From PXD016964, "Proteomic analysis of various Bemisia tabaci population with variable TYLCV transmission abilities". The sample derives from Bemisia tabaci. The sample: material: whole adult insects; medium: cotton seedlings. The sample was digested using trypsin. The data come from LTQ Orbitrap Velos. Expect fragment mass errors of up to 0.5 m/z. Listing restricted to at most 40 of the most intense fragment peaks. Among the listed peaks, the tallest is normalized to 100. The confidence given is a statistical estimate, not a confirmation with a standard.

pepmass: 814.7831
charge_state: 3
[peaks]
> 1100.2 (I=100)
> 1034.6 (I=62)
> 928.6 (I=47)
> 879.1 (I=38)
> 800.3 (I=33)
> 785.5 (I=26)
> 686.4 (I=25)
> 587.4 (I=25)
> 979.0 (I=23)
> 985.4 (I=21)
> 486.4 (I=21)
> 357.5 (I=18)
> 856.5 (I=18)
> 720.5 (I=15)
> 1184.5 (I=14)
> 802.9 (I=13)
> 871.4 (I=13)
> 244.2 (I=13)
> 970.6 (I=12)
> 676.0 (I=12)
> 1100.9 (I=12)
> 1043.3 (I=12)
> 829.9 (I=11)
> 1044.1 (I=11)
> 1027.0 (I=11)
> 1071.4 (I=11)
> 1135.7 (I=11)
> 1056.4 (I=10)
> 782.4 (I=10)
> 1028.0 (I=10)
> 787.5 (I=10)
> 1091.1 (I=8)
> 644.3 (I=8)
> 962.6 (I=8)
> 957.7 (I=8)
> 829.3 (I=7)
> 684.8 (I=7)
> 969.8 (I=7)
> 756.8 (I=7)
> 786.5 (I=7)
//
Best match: TALTDAAGVASLLTTAEAVVTEIPK
P(correct): 99%
Bonds covered: 12 of 24
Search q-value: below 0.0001
Protein: Heat shock protein 60 (BEMITA_LOCUS8461, A0A7S5HG04)
Position in protein: 525-549
Protein's organism: Bemisia tabaci
Precursor neutral mass: 2441.327 Da
Order taken from the database: T1-A2, L3-A7, G8-V9, S11-L13, T14-A16, E22-I23, P24-K25
What each peak is: 244.2 is y2; 486.4 is y4; 587.4 is y5; 644.3 is b7; 684.8 is b15-H2O²⁺; 686.4 is y6; 720.5 is b16-H2O²⁺; 782.4 is b9-H2O; 785.5 is y7; 800.3 is b9; 829.3 is b18²⁺; 856.5 is y8; 871.4 is b10; 879.1 is b19²⁺; 928.6 is b20²⁺; 979.0 is b21²⁺; 985.4 is y9; 1034.6 is b22-H2O²⁺; 1091.1 is b23-H2O²⁺; 1100.2 is b23²⁺; 1135.7 is y23²⁺; 1184.5 is b13